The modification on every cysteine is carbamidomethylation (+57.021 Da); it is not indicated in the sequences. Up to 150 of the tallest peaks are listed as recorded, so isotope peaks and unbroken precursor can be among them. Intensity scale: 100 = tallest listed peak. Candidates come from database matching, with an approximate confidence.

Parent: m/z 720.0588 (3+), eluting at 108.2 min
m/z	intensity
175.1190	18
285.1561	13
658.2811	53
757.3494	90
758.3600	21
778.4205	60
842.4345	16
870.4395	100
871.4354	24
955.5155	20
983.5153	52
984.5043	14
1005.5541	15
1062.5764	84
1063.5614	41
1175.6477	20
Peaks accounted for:
ion	m/z
y1 +R	175.1190
y7	778.4205
y10 +GGI	1005.5541
y11 +G	1062.5764
y12 +I	1175.6477
b6	658.2811
b7 +V	757.3494
b8 +L	870.4395
b9 +I	983.5153
a8	842.4345
internal GIN	285.1561
b8 isotope	871.4354
Ranking:
1) DRGDVDVLIIGGGINGLATFR (0.90)
Molecular formula: C94H156N28O30
Precursor mass error: +0.2 ppm
Cleavages seen: 8 of 20
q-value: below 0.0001
Order not fixed by the main ion series: D1-D6, G12-I14, N15-F20

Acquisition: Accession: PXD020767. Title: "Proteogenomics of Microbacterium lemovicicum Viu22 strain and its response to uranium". Biological source: Microbacterium sp. LEw-1055. Recorded for this sample: strain: Viu22. The digest was prepared with trypsin. Measurements were performed with Q Exactive HF as the instrument.